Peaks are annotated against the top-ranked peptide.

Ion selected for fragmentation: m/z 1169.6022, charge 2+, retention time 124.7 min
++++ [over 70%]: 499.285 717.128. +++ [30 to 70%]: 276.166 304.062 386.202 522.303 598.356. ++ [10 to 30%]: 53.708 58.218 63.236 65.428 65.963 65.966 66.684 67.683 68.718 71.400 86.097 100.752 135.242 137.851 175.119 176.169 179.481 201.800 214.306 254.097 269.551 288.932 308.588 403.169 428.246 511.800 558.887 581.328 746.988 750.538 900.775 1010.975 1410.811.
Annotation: 86.097: imm. L/I, 175.119: y1, 276.166: y2, 386.202: b4, 499.285: b5, 522.303: y4, 581.328: b6-NH3, 598.356: b6
Sequences that fit:
1) AVTNLVEQTPDEVLSGYFVTR | 90%
PTMs: none
Calculated mass: 2337.1852 Da
Bonds covered: 6 of 20
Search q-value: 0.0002
Organism: Cryptococcus neoformans
Measured neutral mass: 2337.190 Da

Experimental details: Species of origin: Cryptococcus neoformans VNI. Sample details: strain: clinical isolate 2807 (VNI); material: cytoplasmic protein extract of yeast cells; medium: minimal medium. The peptides come from proteins digested with trypsin. Instrument for these spectra: Q Exactive HF.